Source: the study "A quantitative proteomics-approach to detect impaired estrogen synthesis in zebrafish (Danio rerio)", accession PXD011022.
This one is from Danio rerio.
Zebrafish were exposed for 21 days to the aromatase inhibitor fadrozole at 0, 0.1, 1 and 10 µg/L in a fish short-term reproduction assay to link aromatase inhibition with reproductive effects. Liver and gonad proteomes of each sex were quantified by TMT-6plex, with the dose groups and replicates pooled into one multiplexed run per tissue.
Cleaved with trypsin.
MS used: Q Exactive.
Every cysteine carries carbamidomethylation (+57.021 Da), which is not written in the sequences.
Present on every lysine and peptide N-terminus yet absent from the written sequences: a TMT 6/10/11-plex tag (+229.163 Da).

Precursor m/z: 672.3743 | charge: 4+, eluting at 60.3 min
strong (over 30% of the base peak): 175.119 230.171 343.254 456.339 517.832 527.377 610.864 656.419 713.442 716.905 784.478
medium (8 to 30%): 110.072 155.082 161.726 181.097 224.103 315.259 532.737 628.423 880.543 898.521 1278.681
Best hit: IIAEGANGPTTPDADKIFIER
Confidence in the match: 99%
Next best: none close
Molecular formula: C114[13C]8H198N28[15N]2O37; Error: -2.3 ppm; Bonds covered: 11 of 20; Protein's organism: Danio rerio
Assignments: y1 at 175.119, y6^2+ at 517.832, y8^2+ at 610.864, y10^2+ at 716.905, b1 at 343.254, b2 at 456.339, b3 at 527.377, b4 at 656.419, b5 at 713.442, b6 at 784.478, b7 at 898.521, a1 at 315.259, a4 at 628.423, internal GP at 155.082, cleaved tag at 230.171